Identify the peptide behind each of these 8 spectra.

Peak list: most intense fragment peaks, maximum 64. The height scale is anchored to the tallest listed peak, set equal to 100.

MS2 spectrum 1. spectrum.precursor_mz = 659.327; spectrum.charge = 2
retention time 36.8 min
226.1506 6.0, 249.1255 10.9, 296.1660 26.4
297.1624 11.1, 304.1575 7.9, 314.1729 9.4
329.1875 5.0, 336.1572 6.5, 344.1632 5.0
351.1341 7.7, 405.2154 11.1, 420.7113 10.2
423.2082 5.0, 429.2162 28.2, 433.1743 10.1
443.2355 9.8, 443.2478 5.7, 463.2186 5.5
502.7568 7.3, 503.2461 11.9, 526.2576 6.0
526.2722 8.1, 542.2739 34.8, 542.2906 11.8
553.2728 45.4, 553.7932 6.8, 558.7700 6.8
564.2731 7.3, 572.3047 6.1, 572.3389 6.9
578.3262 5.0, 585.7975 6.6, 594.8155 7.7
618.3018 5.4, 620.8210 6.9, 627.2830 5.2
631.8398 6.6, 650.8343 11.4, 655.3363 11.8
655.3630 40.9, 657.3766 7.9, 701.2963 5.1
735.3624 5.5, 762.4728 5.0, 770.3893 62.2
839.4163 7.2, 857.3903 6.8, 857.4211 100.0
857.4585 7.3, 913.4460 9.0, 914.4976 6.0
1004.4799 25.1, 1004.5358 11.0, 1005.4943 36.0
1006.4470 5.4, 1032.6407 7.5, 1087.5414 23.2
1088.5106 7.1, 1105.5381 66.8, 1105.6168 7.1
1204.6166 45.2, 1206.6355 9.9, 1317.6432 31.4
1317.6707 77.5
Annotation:
  304.1575 y2
  405.2154 y3
  542.2739 y4
  655.3630 y5
  770.3893 y6
  857.4211 y7
  429.2162 y7(2+)
  1004.4799 y8
  502.7568 y8(2+)
  1105.5381 y9
  553.2728 y9(2+)
  1204.6166 y10
  314.1729 b3
  913.4460 b8
  839.4163 y7-H2O
  1087.5414 y9-H2O
  1088.5106 y9-NH3
  296.1660 b3-H2O
  443.2355 b4-H2O
  249.1255 internal TF
  336.1572 internal TFS
ID: (ac)-AVTFSDLHTER (0.99)

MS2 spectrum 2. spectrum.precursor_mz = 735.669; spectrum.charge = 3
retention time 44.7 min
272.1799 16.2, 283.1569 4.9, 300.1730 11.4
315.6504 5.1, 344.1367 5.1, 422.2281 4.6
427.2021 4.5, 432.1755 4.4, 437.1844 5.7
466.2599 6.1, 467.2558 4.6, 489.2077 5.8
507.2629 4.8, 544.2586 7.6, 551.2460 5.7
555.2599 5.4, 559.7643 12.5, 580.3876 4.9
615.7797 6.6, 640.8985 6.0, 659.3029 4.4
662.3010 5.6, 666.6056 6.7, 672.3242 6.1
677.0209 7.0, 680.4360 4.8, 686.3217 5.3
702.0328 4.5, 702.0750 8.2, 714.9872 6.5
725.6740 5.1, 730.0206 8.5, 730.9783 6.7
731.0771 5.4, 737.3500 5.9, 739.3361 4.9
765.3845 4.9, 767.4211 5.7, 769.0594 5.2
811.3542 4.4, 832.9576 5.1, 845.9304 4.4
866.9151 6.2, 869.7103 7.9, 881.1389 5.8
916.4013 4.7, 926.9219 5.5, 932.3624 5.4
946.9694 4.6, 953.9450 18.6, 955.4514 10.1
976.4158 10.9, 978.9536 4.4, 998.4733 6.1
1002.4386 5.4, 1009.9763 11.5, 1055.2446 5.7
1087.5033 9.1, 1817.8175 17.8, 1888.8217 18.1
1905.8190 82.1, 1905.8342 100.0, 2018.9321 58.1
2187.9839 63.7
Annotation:
  811.3542 y6
  1087.5033 y8
  544.2586 y8(2+)
  672.3242 y10(2+)
  1905.8190 y15
  2018.9321 y16
  1009.9763 y16(2+)
  300.1730 b2
  1888.8217 y15-NH3
  272.1799 a2
  432.1755 internal SENT
ID: WLSENTMQQLYC(cam)DTC(cam)KK (0.90)

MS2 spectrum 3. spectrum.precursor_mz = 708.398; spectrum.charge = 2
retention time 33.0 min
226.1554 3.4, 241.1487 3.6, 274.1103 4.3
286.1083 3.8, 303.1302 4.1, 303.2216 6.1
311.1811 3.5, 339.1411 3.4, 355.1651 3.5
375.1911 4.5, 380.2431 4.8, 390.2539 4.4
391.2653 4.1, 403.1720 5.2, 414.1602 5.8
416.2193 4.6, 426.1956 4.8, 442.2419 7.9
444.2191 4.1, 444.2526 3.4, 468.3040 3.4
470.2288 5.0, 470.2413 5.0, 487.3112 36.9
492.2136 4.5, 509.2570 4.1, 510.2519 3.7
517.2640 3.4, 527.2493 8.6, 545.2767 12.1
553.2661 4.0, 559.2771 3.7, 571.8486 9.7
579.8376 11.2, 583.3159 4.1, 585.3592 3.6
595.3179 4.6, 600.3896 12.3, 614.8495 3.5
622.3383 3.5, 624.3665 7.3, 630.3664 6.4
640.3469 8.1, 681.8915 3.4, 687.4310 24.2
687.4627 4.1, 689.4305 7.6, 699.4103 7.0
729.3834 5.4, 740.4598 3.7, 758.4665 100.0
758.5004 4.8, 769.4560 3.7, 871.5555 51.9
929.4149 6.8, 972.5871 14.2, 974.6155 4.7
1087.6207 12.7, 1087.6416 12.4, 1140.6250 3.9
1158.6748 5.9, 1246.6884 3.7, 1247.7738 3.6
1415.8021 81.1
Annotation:
  303.2216 y2
  390.2539 y3
  487.3112 y4
  600.3896 y5
  687.4310 y6
  758.4665 y7
  871.5555 y8
  972.5871 y9
  1087.6207 y10
  1158.6748 y11
  579.8376 y11(2+)
  444.2191 b5
  729.3834 b8
  740.4598 y7-H2O
  1140.6250 y11-H2O
  426.1956 b5-H2O
  527.2493 b6-H2O
  640.3469 b7-H2O
  416.2193 a5
  699.4103 precursor-H2O(2+)
  1415.8021 precursor
ID: GLSADTIASLPSKR (0.90)

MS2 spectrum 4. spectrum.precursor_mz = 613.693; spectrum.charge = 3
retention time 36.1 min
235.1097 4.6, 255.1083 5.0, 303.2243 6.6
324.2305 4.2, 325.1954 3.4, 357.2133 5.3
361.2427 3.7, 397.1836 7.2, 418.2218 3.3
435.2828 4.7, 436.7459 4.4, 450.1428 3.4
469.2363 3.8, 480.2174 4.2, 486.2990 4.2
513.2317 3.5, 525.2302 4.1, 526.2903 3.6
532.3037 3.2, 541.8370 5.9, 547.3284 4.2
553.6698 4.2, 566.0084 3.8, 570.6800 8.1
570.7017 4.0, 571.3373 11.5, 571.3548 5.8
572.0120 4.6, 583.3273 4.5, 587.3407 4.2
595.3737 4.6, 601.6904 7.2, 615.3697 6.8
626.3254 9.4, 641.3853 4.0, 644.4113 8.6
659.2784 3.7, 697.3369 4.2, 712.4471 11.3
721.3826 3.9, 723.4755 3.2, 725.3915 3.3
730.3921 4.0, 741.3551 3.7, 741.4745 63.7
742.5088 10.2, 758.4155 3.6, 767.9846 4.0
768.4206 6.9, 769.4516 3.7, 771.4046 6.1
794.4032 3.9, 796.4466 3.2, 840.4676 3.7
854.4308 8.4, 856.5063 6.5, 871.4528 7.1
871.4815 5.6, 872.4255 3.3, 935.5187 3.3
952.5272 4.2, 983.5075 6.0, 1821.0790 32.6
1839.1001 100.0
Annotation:
  644.4113 y5
  741.4745 y6
  435.2828 y7(2+)
  541.8370 y9(2+)
  712.4471 y12(2+)
  570.6800 y15(3+)
  871.4528 b8
  767.9846 y13-NH3(2+)
  513.2317 b5-H2O
  626.3254 b6-H2O
  854.4308 b8-NH3
  952.5272 b9-H2O
  324.2305 internal PLI
  357.2133 internal KDI
ID: ESAKDIINVKPLIDRK (0.90)

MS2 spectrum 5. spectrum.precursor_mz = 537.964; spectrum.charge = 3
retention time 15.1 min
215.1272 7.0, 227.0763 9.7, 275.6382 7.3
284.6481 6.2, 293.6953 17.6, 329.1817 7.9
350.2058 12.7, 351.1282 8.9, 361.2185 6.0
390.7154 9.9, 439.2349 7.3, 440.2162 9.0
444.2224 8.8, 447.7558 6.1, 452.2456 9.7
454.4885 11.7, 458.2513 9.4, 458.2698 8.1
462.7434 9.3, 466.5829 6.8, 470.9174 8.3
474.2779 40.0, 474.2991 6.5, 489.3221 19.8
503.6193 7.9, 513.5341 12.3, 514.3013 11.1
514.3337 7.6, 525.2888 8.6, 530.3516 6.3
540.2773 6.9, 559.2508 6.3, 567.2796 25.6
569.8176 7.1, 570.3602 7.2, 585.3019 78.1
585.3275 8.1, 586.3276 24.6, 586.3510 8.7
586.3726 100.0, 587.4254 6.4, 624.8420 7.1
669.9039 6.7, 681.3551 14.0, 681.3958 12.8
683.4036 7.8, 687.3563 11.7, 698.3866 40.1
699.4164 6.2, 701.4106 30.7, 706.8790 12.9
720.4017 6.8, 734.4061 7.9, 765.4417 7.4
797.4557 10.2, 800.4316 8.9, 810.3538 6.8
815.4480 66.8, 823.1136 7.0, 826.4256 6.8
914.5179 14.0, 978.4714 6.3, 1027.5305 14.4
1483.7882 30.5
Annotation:
  489.3221 y4
  586.3726 y5
  701.4106 y6
  815.4480 y7
  914.5179 y8
  514.3013 y9(2+)
  706.8790 y12(2+)
  1483.7882 y13
  329.1817 b3
  585.3019 b5
  698.3866 b6
  797.4557 b7
  569.8176 y10-NH3(2+)
  439.2349 b4-H2O
  440.2162 b4-NH3
  567.2796 b5-H2O
  681.3551 b6-NH3
  390.7154 b7-NH3(2+)
ID: KAEQQLVNDPSRVK (0.99)

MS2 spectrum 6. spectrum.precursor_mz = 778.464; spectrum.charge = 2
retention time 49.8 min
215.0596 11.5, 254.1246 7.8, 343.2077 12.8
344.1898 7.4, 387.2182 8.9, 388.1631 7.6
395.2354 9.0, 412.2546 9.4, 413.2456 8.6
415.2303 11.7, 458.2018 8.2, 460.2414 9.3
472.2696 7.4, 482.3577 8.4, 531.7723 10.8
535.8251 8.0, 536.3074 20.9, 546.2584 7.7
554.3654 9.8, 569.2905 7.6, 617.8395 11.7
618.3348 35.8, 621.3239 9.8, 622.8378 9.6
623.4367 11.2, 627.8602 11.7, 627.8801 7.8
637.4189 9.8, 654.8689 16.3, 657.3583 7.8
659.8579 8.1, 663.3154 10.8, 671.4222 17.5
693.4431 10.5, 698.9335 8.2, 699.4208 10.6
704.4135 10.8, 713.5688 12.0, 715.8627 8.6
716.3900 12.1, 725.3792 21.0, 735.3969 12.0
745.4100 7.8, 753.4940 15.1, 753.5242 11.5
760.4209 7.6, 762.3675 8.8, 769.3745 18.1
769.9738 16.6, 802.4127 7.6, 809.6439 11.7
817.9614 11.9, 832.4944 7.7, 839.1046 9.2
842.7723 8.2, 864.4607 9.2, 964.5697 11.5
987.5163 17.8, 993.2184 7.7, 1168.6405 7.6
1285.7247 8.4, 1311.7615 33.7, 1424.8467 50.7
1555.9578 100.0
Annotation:
  753.4940 y7
  671.4222 y12(2+)
  343.2077 b3
  618.3348 b5
  627.8602 b11(2+)
  1311.7615 b12
  1424.8467 b13
  413.2456 y4-NH3
  472.2696 b4-H2O
  704.4135 b13-NH3(2+)
  769.9738 precursor-NH3(2+)
ID: VDKFQGKPLLQGIL (0.90)

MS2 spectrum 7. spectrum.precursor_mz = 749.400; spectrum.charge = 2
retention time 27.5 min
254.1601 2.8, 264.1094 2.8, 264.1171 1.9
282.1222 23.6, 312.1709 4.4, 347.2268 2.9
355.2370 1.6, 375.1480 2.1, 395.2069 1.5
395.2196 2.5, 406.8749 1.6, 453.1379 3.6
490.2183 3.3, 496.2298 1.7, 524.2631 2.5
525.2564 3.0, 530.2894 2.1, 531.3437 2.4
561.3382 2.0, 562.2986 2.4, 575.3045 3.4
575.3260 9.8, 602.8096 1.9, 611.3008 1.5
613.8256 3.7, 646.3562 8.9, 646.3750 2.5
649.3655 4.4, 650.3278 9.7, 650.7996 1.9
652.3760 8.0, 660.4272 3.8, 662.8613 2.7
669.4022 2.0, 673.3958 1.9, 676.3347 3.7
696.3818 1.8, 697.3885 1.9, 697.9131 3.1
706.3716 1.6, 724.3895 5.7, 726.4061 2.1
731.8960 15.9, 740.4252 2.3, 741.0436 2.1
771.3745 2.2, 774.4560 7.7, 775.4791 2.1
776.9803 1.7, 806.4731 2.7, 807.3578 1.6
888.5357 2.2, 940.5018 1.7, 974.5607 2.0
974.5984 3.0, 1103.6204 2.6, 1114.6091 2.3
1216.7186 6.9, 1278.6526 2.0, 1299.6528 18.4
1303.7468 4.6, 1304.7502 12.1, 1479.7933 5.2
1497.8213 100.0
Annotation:
  575.3045 y5
  646.3562 y6
  774.4560 y7
  974.5607 y9
  1103.6204 y10
  1216.7186 y11
  1303.7468 y12
  652.3760 y12(2+)
  282.1222 b3
  395.2069 b4
  562.2986 b11(2+)
  264.1094 b3-H2O
  706.3716 b7-H2O
  1497.8213 precursor
ID: GHSLESIKASIEAR (0.99)

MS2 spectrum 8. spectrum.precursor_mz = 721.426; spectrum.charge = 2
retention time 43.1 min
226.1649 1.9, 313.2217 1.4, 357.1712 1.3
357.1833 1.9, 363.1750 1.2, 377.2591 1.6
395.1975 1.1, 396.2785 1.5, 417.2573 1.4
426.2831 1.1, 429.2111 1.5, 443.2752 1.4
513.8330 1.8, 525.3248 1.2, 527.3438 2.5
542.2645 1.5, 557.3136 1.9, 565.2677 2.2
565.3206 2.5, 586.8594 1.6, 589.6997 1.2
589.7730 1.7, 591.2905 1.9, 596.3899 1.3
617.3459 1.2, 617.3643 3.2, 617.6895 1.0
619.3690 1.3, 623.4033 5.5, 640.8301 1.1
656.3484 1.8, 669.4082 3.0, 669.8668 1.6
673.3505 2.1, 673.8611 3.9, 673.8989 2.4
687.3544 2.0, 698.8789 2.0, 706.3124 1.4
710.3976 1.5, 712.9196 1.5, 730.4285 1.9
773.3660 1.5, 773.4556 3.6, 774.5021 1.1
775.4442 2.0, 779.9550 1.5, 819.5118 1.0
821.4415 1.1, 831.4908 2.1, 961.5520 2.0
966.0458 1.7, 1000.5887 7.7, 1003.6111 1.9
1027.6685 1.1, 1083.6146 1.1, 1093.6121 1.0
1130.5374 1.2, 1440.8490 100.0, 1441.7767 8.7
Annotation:
  617.3643 y5
  773.4556 y7
  1000.5887 y10
  565.3206 y11(2+)
  313.2217 b3
  669.4082 b7
  712.9196 precursor-NH3(2+)
ID: KALEGGLGVSLLER (0.90)

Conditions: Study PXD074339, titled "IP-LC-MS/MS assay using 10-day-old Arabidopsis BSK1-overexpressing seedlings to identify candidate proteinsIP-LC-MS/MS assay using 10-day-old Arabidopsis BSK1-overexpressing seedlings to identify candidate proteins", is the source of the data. The origin of the sample is Arabidopsis thaliana. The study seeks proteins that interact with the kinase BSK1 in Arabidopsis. Recorded for this sample: material: seedlings; time: 10 days; extract: anti-GFP immunoprecipitation. Digestion enzyme: trypsin. Which instrument and fragmentation? timsTOF Pro and CID.